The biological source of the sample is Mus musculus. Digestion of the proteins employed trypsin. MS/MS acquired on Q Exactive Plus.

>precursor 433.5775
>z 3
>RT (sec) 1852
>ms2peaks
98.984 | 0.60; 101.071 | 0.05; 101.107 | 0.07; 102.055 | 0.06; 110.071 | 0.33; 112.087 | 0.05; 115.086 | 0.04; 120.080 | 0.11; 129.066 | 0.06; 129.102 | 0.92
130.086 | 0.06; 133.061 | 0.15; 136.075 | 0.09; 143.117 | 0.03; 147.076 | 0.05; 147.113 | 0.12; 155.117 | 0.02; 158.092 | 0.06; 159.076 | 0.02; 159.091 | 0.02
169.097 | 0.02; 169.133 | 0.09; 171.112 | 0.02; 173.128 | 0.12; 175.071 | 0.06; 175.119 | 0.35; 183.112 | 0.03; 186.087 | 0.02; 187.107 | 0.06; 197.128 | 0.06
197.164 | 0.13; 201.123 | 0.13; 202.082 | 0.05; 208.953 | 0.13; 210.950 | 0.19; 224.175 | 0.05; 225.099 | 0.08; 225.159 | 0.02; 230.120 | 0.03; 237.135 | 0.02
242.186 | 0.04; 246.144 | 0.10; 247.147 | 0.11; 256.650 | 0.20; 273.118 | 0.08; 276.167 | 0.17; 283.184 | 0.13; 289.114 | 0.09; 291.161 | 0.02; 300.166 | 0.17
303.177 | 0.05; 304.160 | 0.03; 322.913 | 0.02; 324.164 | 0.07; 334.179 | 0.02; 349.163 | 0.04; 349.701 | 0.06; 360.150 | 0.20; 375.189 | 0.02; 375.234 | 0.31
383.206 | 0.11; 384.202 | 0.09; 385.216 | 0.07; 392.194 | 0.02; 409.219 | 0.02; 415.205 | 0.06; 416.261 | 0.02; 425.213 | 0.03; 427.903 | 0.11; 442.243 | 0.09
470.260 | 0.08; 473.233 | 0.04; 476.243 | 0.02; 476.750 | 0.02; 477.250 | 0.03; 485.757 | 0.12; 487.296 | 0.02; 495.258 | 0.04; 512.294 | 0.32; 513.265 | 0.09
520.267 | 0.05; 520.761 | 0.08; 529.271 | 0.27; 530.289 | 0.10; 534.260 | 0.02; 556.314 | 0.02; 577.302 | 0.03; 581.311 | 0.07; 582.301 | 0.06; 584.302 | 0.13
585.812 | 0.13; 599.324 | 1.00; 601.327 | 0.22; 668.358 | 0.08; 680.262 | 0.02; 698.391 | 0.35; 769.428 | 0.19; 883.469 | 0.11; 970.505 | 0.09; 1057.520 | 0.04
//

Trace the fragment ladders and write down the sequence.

Neutral mass 1297.711 Da (precursor m/z 433.5775, 3+).

We read the y series from the C-terminus, starting from water plus a proton (19.018):
y1 175.119: +156.101 = R
y2 276.167: +101.048 = T
y3 375.234: +99.067 = V
y4 512.294: +137.060 = H
y5 599.324: +87.030 = S
y6 698.391: +99.067 = V
y7 769.428: +71.037 = A
y8 883.469: +114.041 = N
y9 970.505: +87.036 = S
From: last y ion; to: whole peptide (MH+); difference: 328.21 = an unread stretch

b ladder as read from the N-terminus, with a proton (1.007) as the base:
b2 242.186: +241.179 = possibly K + L/I (order not shown)
b? 530.289: +288.103 = possibly C(+57.02) + Q (order not shown)
b? 601.327: +71.038 = A

Between the cleavages of b 242.186 and y 970.505, by the precursor mass: 87.03 = S

From these steps alone: {241.179}SSNAVSHVTR.

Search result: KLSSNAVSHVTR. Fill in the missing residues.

- KL: calculated 241.179, observed 241.179
The peptide's calculated mass is 1297.710 Da.

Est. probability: 0.99
Interpreted peaks: a1 = 101.107 | imm H = 110.071 | imm R-NH3 = 112.087 | int(AV-CO) = 143.117 | int(SS-CO) = 147.076 | y1-NH3 = 158.092 | int(VS-H2O) = 169.097 | int(AV) = 171.112 | int(LS-CO) = 173.128 | int(SS) = 175.071 | y1 = 175.119 | int(LS-H2O) = 183.112 | int(NA) = 186.087 | int(VS) = 187.107 | int(LS) = 201.123 | int(SN) = 202.082 | b2-H2O = 224.175 | int(SH) = 225.099 | b2-NH3 = 225.159 | int(HV) = 237.135 | b2 = 242.186 | y4²⁺ = 256.650 | int(SNA) = 273.118 | y2 = 276.167 | int(SSN) = 289.114 | y5-H2O²⁺ = 291.161 | y5²⁺ = 300.166 | int(VSH) = 324.164 | y6²⁺ = 349.701 | int(SSNA) = 360.150 | y3 = 375.234 | y7²⁺ = 385.216 | int(SHVT) = 425.213 | parent-NH3³⁺ = 427.903 | y8²⁺ = 442.243 | y9-H2O²⁺ = 476.750 | y9-H2O²⁺+i = 477.250 | y9²⁺ = 485.757 | y4 = 512.294 | b5-NH3 = 513.265 | y10-H2O²⁺ = 520.267 | y10-NH3²⁺ = 520.761 | y10²⁺ = 529.271 | b5 = 530.289 | y11-NH3²⁺ = 577.302 | y5-H2O = 581.311 | y5-NH3 = 582.301 | b6-NH3 = 584.302 | y11²⁺ = 585.812 | y5 = 599.324 | b6 = 601.327 | y6 = 698.391 | y7 = 769.428 | y8 = 883.469 | y9 = 970.505